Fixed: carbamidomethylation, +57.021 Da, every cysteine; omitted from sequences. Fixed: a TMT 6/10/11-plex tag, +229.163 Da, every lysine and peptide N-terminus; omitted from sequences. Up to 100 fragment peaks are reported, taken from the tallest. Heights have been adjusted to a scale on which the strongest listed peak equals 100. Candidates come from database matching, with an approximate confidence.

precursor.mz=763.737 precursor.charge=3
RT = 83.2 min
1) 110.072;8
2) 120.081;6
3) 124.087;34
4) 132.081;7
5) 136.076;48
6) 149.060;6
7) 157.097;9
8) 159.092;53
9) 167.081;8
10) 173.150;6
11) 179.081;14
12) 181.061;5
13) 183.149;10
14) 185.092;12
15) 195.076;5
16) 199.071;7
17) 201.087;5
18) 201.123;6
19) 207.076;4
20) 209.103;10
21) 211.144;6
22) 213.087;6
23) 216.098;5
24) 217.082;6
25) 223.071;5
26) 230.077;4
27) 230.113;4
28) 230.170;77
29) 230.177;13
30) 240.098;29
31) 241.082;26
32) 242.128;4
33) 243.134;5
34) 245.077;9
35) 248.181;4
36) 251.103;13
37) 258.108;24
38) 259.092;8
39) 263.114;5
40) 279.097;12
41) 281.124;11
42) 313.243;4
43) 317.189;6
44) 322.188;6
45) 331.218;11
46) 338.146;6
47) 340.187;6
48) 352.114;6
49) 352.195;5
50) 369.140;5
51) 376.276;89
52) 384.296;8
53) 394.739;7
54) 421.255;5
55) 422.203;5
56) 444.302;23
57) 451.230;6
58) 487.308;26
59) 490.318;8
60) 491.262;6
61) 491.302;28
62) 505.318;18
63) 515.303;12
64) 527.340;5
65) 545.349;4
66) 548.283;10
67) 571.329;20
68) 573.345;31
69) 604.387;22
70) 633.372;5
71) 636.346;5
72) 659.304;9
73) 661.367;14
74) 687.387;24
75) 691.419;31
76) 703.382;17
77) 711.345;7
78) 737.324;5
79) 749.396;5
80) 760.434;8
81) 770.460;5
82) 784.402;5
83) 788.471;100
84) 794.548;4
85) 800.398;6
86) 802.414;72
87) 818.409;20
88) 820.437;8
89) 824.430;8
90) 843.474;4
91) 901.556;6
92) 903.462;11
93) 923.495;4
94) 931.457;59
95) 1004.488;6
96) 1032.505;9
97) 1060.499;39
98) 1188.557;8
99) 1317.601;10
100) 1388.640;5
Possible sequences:
1) TLENDEEQEALPSLDK - 99%
Mods: only the fixed ones
Monoisotopic mass: 2288.1789 Da
Share of listed intensity explained: 59%
Backbone bonds with an ion: 15 of 15
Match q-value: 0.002
From protein: 5'-nucleotidase domain-containing protein 1 (NT5DC1, Q5TFE4)
Organism: Homo sapiens
Neutral mass: 2288.189 Da
Order taken from the database: none
Fragment matches:
internal-PS-CO	157.097
internal-PS-H2O	167.081
internal-LP-CO	183.149
internal-PS	185.092
internal-EA	201.087
internal-SL	201.123
internal-LP	211.144
internal-DE-CO	217.082
internal-ND	230.077
internal-EQ-CO	230.113
whole tag	230.170
internal-EQ-H2O	240.098
internal-EE-H2O	241.082
internal-LE	243.134
internal-DE	245.077
internal-EQ	258.108
internal-EE	259.092
b1	331.218
y1	376.276
y5++	394.739
b2	444.302
y2	491.302
a3	545.349
b3	573.345
y3	604.387
b4	687.387
y4	691.419
y5-H2O	770.460
b5-H2O	784.402
y5	788.471
b5	802.414
y6	901.556
a6	903.462
b6	931.457
a7	1032.505
b7	1060.499
b8	1188.557
b9	1317.601
b10	1388.640

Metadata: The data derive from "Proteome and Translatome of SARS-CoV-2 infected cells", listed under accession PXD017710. Organism of origin: Homo sapiens. Experimental condition: run type: fraction series; material: cells; fraction: 2. Protease: trypsin. Acquisition details: instrument Q Exactive HF, fragmentation HCD.